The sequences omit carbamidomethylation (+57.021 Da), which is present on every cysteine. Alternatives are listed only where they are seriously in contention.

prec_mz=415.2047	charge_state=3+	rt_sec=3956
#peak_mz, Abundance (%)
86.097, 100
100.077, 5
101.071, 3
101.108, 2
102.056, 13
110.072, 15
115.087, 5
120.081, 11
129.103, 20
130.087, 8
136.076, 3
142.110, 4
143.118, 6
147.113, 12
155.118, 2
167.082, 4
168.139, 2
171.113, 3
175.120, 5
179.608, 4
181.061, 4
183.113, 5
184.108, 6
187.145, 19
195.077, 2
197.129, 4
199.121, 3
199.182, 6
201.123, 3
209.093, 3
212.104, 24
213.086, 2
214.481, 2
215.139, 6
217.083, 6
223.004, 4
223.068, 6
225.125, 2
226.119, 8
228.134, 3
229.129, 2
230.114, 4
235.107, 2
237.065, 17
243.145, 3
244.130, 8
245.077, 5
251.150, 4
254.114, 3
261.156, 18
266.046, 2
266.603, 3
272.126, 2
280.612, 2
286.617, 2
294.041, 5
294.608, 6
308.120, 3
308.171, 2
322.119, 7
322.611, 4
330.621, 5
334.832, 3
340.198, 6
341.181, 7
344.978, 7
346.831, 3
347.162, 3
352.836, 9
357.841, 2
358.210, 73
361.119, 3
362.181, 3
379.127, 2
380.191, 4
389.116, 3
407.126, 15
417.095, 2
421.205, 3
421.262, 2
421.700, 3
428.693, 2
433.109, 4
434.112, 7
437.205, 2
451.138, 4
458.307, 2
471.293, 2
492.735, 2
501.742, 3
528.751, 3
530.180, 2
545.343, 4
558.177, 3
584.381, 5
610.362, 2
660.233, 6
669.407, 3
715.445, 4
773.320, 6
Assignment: ELHINLIPNK, carrying an iron(III) ion in place of three protons (+52.911 Da) at an undetermined site
Confidence in the match: probable
Precursor neutral mass: 1242.592 Da
Labelled peaks: y1 at 147.113, y2 at 261.156, y3 at 358.210, y3++ at 179.608, y4 at 471.293, y5 at 584.381, b3 at 433.109, b5 at 660.233, b5++ at 330.621, b6 at 773.320, y1-H2O at 129.103, y1-NH3 at 130.087, y2-H2O at 243.145, y2-NH3 at 244.130, y3-H2O at 340.198, y3-NH3 at 341.181, int PN-CO at 184.108, int PN at 212.104, int IN at 228.134, int LH at 251.150, imm(L/I) at 86.097, imm(K) at 101.108, imm(H) at 110.072

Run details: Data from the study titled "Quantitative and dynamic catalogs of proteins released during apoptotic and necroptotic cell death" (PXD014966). This one is from Homo sapiens. The sample: time: 7 h; method: label-free. The peptides come from proteins digested with trypsin. For these spectra the fragmentation method was HCD.